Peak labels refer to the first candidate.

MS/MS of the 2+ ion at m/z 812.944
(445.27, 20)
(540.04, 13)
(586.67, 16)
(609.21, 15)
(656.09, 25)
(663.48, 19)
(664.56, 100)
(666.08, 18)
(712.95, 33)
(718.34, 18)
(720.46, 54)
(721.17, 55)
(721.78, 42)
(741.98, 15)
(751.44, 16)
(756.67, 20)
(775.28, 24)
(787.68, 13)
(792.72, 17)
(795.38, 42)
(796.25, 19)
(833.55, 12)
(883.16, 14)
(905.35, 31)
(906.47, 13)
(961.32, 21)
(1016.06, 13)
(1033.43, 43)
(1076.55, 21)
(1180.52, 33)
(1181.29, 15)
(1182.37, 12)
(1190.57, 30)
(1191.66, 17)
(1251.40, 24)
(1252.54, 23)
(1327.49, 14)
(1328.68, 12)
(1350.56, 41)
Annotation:
445.27  y4
663.48  y6 +AF
720.46  y7 +G
833.55  y8 +L
961.32  y9 +Q
1076.55  y10 +D
1190.57  y11 +N
1327.49  y12 +H
721.17  y13^2 +I
756.67  y14^2 +A
905.35  b8
1033.43  b10 +GA
1180.52  b11 +F
1251.40  b12 +A
1350.56  b13 +V
775.28  b7-NH3
664.56  y12^2 or b6
906.47  b8 M+1
1191.66  y11 M+1
1252.54  b12 M+1
1328.68  y12 M+1
ID: IAIHNDQLGAFAVQK
P(correct): 0.99
Modified residues: none | Theoretical neutral mass: 1623.8733 Da | Bond coverage: 13 of 14 | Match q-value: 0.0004 | Neutral mass: 1623.873 Da | Residues the ladder does not order: Q14-K15

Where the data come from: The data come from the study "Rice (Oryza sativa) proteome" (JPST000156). Material from Oryza sativa was analysed. Conditions of this sample: material: undifferentiated cultured cells; extract: tryptic digest. Proteins were cut into peptides with trypsin. Instrument = LTQ Orbitrap. MS2 resolution: low (0.5 m/z tolerance).